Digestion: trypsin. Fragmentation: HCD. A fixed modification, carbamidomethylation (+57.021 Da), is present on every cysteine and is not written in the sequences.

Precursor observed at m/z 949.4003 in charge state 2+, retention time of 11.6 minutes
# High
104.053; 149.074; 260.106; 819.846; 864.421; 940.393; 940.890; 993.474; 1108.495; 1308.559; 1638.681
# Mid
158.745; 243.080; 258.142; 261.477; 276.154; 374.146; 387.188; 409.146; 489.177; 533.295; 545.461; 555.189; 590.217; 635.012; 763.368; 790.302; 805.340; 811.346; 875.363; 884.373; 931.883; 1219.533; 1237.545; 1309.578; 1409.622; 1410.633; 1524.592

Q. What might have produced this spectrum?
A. MQNDTAEN[Deamidated]ETTEKEEK
Chance of being right: 0.99
Not ruled out: n/a

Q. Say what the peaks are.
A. 104.053: immonium M; 243.080: b2-NH3+; 258.142: y2-H2O+; 260.106: b2+; 276.154: y2+; 374.146: b3+; 387.188: y3-H2O+; 489.177: b4+; 533.295: y4+; 590.217: b5+; 790.302: b7+; 811.346: y14-NH3++; 819.846: y14++; 864.421: y7+; 875.363: y15-NH3++; 940.393: prec-H2O++; 940.890: prec-NH3++; 993.474: y8+; 1108.495: y9+; 1219.533: y10-H2O+; 1237.545: y10+; 1308.559: y11+; 1409.622: y12+; 1410.633: y12+ M+1; 1638.681: y14+

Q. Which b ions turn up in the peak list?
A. b2, b3, b4, b5 and b7.

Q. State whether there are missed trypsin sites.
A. After K13; 1 in total.

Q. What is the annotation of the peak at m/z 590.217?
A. Peak m/z 590.217 -> b5+: the first 5 residues (MQNDT), charge 1+.